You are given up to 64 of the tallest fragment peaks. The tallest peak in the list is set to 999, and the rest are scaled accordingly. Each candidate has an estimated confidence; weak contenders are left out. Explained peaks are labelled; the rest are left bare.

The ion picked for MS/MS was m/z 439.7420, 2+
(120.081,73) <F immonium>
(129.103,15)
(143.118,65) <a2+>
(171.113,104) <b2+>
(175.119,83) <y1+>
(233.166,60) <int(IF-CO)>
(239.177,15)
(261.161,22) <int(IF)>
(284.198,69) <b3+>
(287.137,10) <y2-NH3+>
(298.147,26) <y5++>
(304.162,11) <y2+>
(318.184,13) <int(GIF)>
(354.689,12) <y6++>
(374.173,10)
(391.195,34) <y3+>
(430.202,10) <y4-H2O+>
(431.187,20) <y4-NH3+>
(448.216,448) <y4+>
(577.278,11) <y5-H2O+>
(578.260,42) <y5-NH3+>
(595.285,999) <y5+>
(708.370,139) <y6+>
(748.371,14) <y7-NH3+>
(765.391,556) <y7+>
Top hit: LGIFGSER - 0.99
Modifications: none
Calculated monoisotopic mass: 877.4658 Da
Cleavages seen: 7 of 7
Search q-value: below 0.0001
Observed mass: 877.469 Da
Stretches of unproven order: none

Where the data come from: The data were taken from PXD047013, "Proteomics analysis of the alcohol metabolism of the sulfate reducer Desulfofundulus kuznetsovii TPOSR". The sample is from Desulfofundulus sp. TPOSR. Recorded for this sample: strain: TPOSR (DSM 110707); genome: GCF_011393055.1; material: cells; treatment: lactate (20 mM) as electron donor; time: mid-exponential phase. The proteins had been digested by trypsin. Instrument = Orbitrap Exploris 480; fragmentation = HCD.